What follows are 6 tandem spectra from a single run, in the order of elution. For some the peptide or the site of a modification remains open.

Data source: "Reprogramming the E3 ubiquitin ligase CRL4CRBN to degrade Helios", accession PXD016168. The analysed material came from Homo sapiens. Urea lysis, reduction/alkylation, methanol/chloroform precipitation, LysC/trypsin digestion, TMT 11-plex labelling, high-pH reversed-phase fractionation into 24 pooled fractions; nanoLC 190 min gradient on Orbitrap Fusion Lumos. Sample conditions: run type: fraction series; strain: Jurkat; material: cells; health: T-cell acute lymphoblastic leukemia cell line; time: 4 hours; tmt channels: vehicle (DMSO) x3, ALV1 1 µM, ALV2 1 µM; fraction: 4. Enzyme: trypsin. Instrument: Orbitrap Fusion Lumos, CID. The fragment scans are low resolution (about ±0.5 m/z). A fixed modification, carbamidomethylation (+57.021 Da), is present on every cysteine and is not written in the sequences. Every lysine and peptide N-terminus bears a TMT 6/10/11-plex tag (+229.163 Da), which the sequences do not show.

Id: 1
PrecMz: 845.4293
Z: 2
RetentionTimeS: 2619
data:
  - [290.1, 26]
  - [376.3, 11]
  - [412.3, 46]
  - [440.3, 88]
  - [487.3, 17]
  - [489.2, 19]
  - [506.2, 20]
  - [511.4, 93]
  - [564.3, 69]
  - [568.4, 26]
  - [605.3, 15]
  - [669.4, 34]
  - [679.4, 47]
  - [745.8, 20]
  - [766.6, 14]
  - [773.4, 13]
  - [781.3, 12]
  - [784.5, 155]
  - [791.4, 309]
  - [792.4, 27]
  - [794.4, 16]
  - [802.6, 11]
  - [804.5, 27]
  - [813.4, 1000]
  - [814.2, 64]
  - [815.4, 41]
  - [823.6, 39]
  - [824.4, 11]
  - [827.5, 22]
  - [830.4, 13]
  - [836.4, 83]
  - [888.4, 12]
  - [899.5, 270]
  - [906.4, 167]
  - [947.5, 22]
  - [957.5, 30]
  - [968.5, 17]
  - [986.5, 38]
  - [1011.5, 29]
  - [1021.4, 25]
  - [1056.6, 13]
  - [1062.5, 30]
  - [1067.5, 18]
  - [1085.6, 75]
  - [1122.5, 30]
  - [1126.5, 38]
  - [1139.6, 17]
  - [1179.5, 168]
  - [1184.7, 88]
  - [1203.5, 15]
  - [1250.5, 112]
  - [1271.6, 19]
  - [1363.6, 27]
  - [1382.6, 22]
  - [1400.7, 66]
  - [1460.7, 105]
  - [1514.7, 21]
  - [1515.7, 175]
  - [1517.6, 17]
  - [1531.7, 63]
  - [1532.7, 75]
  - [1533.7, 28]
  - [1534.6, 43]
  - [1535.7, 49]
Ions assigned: 290.1 -> y2 +DR; 506.2 -> y4 +SE; 605.3 -> y5 +V; 791.4 -> y7 +SV; 906.4 -> y8 +D; 1021.4 -> y9 +D; 1122.5 -> y10 +T; 1179.5 -> y11 +G; 1250.5 -> y12 +A; 1363.6 -> y13 +L; 440.3 -> b2 +PL; 511.4 -> b3 +A; 568.4 -> b4 +G; 669.4 -> b5 +T; 784.5 -> b6 +D; 899.5 -> b7 +D; 986.5 -> b8 +S; 1085.6 -> b9 +V; 1184.7 -> b10 +V; 1271.6 -> b11 +S; 1400.7 -> b12 +E; 1515.7 -> b13 +D; 773.4 -> y7-H2O; 888.4 -> y8-H2O; 968.5 -> b8-H2O; 1382.6 -> b12-H2O; 412.3 -> a2; 836.4 -> precursor-H2O 2+; 792.4 -> y7 M+1
Match: PLAGTDDSVVSEDR - high
Calculated monoisotopic mass: 1688.8420 Da | Source protein: Zinc transporter ZIP10 (SLC39A10, Q9ULF5)

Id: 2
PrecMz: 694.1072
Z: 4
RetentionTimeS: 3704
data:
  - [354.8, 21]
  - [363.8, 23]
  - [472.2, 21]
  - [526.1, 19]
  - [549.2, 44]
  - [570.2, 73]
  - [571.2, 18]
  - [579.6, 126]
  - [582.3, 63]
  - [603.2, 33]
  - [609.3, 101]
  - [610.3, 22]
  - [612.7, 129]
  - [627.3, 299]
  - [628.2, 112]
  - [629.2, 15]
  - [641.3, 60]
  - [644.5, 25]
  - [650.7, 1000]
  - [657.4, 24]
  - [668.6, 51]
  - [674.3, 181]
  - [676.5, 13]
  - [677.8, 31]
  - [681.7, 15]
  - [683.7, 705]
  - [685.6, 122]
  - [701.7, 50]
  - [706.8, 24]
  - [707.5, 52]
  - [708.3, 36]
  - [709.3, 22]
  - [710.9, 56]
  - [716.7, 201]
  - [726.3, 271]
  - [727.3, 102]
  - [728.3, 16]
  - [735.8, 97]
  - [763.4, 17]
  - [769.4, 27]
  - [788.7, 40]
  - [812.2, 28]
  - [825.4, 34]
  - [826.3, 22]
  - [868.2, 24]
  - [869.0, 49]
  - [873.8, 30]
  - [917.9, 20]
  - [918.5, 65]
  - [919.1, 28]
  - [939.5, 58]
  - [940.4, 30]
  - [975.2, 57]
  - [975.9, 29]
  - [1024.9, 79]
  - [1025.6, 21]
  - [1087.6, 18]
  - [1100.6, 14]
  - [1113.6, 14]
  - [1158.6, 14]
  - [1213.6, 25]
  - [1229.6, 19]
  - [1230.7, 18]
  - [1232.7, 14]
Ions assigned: 570.2 -> y5; 627.3 -> y6 +G; 726.3 -> y7 +V; 363.8 -> y7 2+; 825.4 -> y8 +V; 939.5 -> y9 +N; 657.4 -> b11 2+; 706.8 -> b12 2+ +V; 579.6 -> b14 3+ +YC; 612.7 -> b15 3+ +V; 975.2 -> b16 2+ +N; 650.7 -> b16 3+; 683.7 -> b17 3+ +V; 735.8 -> b19 3+ +VG; 609.3 -> y6-H2O or b10 2+; 571.2 -> y5 M+1; 628.2 -> y6 M+1; 727.3 -> y7 M+1; 826.3 -> y8 M+1; 940.4 -> y9 M+1
Match: TPLSAAAHTHPVYCVNVVGTQNAH - high
Calculated monoisotopic mass: 2772.3969 Da | Cleavage: one end was not made by the enzyme

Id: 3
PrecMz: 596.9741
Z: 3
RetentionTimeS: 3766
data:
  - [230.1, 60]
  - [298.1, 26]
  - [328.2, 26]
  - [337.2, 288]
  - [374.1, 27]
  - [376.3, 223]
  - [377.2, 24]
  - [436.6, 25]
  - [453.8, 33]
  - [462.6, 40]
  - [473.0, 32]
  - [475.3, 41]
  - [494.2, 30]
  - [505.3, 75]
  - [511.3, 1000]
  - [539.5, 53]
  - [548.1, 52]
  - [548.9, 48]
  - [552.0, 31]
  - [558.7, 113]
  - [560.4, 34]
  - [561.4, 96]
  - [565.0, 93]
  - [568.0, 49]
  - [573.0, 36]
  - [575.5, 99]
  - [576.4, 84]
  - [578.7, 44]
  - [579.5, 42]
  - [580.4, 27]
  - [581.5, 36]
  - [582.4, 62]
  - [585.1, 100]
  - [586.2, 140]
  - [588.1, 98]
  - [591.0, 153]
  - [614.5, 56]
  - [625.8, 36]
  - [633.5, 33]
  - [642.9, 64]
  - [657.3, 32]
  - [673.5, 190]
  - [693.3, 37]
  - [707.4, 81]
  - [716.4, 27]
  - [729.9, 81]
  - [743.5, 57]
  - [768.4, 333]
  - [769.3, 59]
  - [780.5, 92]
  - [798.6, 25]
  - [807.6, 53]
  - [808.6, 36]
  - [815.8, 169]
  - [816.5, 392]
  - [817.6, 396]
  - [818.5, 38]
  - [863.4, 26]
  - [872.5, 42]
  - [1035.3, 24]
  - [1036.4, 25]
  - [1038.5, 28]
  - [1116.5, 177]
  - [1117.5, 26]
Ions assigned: none
Match: not identified

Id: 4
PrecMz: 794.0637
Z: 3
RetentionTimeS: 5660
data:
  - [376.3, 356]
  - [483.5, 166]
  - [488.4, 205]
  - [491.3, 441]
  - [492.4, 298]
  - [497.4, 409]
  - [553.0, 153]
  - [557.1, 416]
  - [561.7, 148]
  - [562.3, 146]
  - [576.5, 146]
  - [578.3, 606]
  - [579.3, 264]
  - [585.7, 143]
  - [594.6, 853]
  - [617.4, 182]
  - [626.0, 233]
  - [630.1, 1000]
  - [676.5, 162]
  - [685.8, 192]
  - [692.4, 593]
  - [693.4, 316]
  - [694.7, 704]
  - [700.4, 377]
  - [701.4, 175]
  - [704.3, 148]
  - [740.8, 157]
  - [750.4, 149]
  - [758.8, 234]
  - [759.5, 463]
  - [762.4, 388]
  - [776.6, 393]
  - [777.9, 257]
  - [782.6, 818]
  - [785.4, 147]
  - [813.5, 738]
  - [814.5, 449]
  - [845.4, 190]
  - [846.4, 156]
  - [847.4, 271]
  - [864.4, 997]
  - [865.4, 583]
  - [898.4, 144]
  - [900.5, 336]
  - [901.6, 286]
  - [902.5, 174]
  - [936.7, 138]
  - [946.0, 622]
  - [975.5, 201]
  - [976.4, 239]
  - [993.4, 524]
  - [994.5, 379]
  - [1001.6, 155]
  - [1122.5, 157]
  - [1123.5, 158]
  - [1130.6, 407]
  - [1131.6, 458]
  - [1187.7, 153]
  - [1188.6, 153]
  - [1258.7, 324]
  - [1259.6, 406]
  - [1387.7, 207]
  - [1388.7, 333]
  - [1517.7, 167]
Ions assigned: 376.3 -> y1 +K; 491.3 -> y2 +D; 578.3 -> y3 +S; 750.4 -> y5 +GN(+0.98); 864.4 -> y6 +N; 993.4 -> y7 +E; 497.4 -> y7 2+; 1122.5 -> y8 +E; 561.7 -> y8 2+; 626.0 -> y10 2+ +GA; 740.8 -> y12 2+ +TE; 700.4 -> b4; 813.5 -> b5 +L; 900.5 -> b6 +S; 1001.6 -> b7 +T; 1130.6 -> b8 +E; 1187.7 -> b9 +G; 594.6 -> b9 2+; 1258.7 -> b10 +A; 630.1 -> b10 2+; 1387.7 -> b11 +E; 694.7 -> b11 2+; 758.8 -> b12 2+ +E; 847.4 -> y6-NH3; 975.5 -> y7-H2O; 976.4 -> y7-NH3; 579.3 -> y3 M+1; 701.4 -> b4 M+1; 814.5 -> b5 M+1; 865.4 -> y6 M+1; 994.5 -> y7 M+1
Match: LEEVLSTEGAEENGN(+0.98)SDK - fairly high; LEEVLSTEGAEEN(+0.98)GNSDK - very low
The site of the modification is ambiguous.
Calculated monoisotopic mass: 2379.1695 Da | Source protein: Protein phosphatase 1G (PPM1G, O15355)

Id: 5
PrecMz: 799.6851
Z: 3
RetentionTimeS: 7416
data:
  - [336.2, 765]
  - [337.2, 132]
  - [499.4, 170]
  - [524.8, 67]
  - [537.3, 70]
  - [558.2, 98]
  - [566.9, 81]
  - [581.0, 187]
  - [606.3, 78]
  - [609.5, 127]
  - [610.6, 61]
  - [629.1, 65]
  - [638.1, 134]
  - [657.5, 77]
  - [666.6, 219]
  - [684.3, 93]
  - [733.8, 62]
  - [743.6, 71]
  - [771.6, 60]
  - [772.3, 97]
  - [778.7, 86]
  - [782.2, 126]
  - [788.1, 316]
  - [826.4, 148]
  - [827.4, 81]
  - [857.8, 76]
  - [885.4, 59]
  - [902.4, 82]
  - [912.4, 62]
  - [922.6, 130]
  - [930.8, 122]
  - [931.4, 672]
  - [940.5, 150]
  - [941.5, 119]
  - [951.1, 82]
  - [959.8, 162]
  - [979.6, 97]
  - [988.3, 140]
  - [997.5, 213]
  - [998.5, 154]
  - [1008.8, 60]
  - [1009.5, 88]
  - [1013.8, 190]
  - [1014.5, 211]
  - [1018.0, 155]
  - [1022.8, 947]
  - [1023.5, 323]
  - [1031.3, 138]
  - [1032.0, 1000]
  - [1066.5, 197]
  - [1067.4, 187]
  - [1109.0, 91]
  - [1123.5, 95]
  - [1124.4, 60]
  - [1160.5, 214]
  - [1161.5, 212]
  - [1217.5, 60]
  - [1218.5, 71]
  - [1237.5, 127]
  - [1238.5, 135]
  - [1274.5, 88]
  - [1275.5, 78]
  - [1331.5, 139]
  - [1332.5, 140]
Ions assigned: 336.2 -> y3 +PGY; 537.3 -> y6 +GGS; 684.3 -> y7 +F; 912.4 -> y10 +GGN; 1066.5 -> y12 +PG; 1123.5 -> y13 +G; 1237.5 -> y15 +GG; 606.3 -> b4; 826.4 -> b6 +GY; 940.5 -> b7 +N; 997.5 -> b8 +G; 1160.5 -> b9 +Y; 1217.5 -> b10 +G; 1274.5 -> b11 +G; 1331.5 -> b12 +G; 666.6 -> b12 2+; 743.6 -> b14 2+ +PG; 772.3 -> b15 2+ +G; 930.8 -> b18 2+ +GNF; 1031.3 -> b21 2+ +GGS; 1109.0 -> b23 2+ +PG; 524.8 -> y12-H2O 2+; 657.5 -> b12-H2O 2+; 1022.8 -> b21-H2O 2+; 827.4 -> b6 M+1; 998.5 -> b8 M+1; 1124.4 -> y13 M+1; 1275.5 -> b11 M+1; 1332.5 -> b12 M+1
Match: GFGDGYNGYGGGPGGGNFGGSPGY - high
Calculated monoisotopic mass: 2396.0297 Da | Source protein: Heterogeneous nuclear ribonucleoproteins A2/B1 (HNRNPA2B1, P22626) | Cleavage: one end was not made by the enzyme

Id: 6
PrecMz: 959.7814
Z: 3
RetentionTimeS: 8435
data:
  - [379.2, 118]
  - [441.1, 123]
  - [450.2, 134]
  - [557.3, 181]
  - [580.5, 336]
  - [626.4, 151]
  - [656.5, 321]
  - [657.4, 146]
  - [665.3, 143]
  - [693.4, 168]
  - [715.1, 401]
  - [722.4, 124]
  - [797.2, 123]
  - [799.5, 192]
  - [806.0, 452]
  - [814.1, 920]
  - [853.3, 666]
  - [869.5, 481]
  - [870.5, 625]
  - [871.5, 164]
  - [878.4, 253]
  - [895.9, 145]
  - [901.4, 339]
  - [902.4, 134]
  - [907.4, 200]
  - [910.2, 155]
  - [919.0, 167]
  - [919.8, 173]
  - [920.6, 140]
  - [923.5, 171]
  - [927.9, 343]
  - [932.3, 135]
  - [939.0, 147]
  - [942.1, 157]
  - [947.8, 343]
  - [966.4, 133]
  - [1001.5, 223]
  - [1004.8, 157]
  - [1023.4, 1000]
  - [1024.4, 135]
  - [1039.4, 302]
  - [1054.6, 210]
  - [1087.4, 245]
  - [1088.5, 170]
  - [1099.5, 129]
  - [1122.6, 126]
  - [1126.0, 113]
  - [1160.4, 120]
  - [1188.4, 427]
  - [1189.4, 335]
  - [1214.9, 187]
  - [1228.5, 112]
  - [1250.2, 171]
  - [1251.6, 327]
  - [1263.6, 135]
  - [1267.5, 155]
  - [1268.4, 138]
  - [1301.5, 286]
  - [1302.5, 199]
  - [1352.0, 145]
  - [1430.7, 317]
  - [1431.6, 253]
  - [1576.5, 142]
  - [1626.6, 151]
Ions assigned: 441.1 -> y3 +HER; 901.4 -> y7; 1087.4 -> y8 +W; 1188.4 -> y9 +T; 1301.5 -> y10 +I; 1430.7 -> y11 +E; 910.2 -> y15 2+; 1039.4 -> y18 2+ +AMG; 693.4 -> y18 3+; 799.5 -> b5; 870.5 -> b6 +A; 1001.5 -> b7 +M; 580.5 -> b9 2+ +GT; 895.9 -> b15 2+; 1352.0 -> b22 2+; 1228.5 -> b10-H2O; 665.3 -> b11-H2O 2+; 715.1 -> b12-H2O 2+; 871.5 -> b6 M+1; 902.4 -> y7 M+1; 1088.5 -> y8 M+1; 1189.4 -> y9 M+1; 1302.5 -> y10 M+1; 1431.6 -> y11 M+1
Match: YFTSAAMGTSTVEITWDETDHER as its M+1 isotope - high
Calculated monoisotopic mass: 2875.3173 Da | Source protein: ESF1 homolog (ESF1, Q9H501)